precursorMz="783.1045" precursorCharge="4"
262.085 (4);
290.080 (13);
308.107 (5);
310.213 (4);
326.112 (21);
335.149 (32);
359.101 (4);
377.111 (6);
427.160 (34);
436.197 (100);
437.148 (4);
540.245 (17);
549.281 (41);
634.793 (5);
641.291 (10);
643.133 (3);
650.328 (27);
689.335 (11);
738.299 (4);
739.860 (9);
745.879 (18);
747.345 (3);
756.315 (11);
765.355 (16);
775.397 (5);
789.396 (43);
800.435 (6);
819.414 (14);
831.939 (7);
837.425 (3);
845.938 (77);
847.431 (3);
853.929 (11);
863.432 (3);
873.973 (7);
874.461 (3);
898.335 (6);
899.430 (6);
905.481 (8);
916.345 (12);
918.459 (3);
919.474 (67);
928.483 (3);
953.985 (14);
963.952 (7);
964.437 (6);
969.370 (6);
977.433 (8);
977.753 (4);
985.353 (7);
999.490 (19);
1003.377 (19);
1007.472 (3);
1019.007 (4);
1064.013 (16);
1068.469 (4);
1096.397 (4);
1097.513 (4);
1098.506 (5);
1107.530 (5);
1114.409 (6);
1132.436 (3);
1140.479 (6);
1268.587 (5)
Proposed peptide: TVYC(+57.02)NVHKHEPLVLFC(+57.02)ESC(+47.98)DTLTC(+57.02)R
Assignment confidence: probable
PTMs: carbamidomethylation on C4, carbamidomethylation on C16, trioxidation on C19 and carbamidomethylation on C24
Theoretical neutral mass: 3128.3824 Da
Bonds covered: 13 of 24
Protein: Transcription intermediary factor 1-beta (TRIM28, Q13263)
Residues: 206-230
Species: Homo sapiens
Residues the ladder does not order: T1-E10, P11-L12, C24-R25
Peak annotations:
262.085 (4) = internal-TC(+57.02);
290.080 (13) = internal-C(+57.02)E;
308.107 (5) = internal-FC(+57.02);
310.213 (4) = internal-PLV;
326.112 (21) = ?;
335.149 (32) = y2;
359.101 (4) = internal-C(+57.02)ES-H2O;
377.111 (6) = internal-C(+57.02)ES;
427.160 (34) = ?;
436.197 (100) = y3;
437.148 (4) = internal-FC(+57.02)E;
540.245 (17) = ?;
549.281 (41) = y4;
634.793 (5) = b10++;
641.291 (10) = ?;
643.133 (3) = ?;
650.328 (27) = y5;
689.335 (11) = ?;
738.299 (4) = ?;
739.860 (9) = b12++;
745.879 (18) = ?;
747.345 (3) = y6-H2O;
756.315 (11) = ?;
765.355 (16) = y6;
775.397 (5) = ?;
789.396 (43) = b13++;
800.435 (6) = ?;
819.414 (14) = ?;
831.939 (7) = ?;
837.425 (3) = b14-NH3++;
845.938 (77) = b14++;
847.431 (3) = ?;
853.929 (11) = ?;
863.432 (3) = ?;
873.973 (7) = ?;
874.461 (3) = ?;
898.335 (6) = y7-H2O;
899.430 (6) = ?;
905.481 (8) = ?;
916.345 (12) = y7;
918.459 (3) = ?;
919.474 (67) = b15++;
928.483 (3) = ?;
953.985 (14) = ?;
963.952 (7) = ?;
964.437 (6) = ?;
969.370 (6) = ?;
977.433 (8) = ?;
977.753 (4) = ?;
985.353 (7) = ?;
999.490 (19) = b16++;
1003.377 (19) = y8;
1007.472 (3) = ?;
1019.007 (4) = ?;
1064.013 (16) = b17++;
1068.469 (4) = ?;
1096.397 (4) = ?;
1097.513 (4) = ?;
1098.506 (5) = b18-H2O++;
1107.530 (5) = b18++;
1114.409 (6) = y9-H2O;
1132.436 (3) = y9;
1140.479 (6) = ?;
1268.587 (5) = b10

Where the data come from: The sample was sourced from Homo sapiens. The sample: strain: HEK293T; material: cells; genotype: FLAG-KAP1 overexpression. The enzyme used for digestion was trypsin. Acquired on Q Exactive with HCD.